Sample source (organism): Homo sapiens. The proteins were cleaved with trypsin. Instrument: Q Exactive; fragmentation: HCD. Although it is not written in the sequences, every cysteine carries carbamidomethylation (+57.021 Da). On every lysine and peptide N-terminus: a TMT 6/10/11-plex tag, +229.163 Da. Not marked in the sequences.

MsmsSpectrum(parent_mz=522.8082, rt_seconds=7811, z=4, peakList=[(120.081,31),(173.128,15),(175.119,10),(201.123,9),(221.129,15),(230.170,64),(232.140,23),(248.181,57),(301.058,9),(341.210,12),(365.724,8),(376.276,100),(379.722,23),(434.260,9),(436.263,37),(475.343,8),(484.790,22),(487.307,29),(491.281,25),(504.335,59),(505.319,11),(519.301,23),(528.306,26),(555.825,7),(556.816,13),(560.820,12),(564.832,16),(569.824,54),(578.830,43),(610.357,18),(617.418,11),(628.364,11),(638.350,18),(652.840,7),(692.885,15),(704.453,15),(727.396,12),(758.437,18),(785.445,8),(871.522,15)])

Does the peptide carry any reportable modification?
No, there is none to report.

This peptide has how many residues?
15 residues long.

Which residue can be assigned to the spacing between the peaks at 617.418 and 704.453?
It works out to 87.035, which fits serine (S) (residue mass 87.032).

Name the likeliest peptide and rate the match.
RSVGELPSTVESLQK (confidence 0.99)

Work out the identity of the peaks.
internal TV-CO 173.128
internal TV 201.123
cleaved tag 230.170
y1 376.276
b5++ 379.722
b6++ 436.263
b7++ 484.790
y2-NH3 487.307
y2 504.335
b8-H2O++ 519.301
b8++ 528.306
y8++ 560.820
b9-H2O++ 569.824
b9++ 578.830
y3 617.418
b10++ 628.364
b11++ 692.885
y4 704.453
b12-H2O++ 727.396
b5 758.437
b6 871.522

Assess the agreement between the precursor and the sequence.
Theory gives m/z 522.8071; the error is then +2.1 ppm.

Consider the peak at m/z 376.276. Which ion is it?
The annotation at m/z 376.276 is y1, which stands for the last residue (K), charge 1+.